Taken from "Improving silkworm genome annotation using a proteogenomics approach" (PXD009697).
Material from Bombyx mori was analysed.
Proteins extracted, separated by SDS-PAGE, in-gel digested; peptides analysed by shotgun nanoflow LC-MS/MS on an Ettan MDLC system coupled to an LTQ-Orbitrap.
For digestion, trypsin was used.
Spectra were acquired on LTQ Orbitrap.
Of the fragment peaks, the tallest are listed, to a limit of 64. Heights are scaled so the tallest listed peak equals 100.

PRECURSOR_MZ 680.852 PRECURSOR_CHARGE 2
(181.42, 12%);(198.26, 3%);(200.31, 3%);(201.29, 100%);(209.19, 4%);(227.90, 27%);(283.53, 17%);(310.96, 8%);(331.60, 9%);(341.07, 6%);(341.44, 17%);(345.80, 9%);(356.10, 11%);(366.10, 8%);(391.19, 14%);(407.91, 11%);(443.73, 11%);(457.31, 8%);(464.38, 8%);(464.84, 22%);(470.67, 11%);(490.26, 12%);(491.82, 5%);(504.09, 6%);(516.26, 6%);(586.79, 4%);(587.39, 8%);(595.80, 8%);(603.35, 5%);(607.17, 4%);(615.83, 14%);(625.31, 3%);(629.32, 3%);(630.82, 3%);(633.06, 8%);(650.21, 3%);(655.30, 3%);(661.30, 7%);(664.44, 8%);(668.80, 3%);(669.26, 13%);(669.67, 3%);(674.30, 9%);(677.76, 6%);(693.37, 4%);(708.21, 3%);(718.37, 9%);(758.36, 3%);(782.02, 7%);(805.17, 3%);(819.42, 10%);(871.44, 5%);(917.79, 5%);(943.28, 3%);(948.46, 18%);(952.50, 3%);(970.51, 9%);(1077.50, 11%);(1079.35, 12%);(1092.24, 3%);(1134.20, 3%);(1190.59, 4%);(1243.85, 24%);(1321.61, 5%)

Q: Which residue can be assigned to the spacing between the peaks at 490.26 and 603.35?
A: The observed gap, 113.09, agrees with the residue mass of leucine or isoleucine (L/I), 113.08.

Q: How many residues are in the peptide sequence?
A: Residue count: 12.

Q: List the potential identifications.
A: VALQ(deam)ETDIVSQ(deam)R, very strong

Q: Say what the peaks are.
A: 391.19 y3; 490.26 y4; 586.79 y10-H2O^2; 595.80 y10^2; 603.35 y5; 625.31 b6-H2O; 718.37 y6; 758.36 b7; 819.42 y7; 871.44 b8; 948.46 y8; 952.50 b9-H2O; 970.51 b9; 1077.50 y9; 1190.59 y10

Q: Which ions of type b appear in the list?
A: b7, b8 and b9.

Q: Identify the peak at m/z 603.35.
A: For m/z 603.35, the assignment is y5: the last 5 residues (IVSQR), charge 1+.

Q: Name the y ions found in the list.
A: y3, y4, y5, y6, y7, y8, y9 and y10.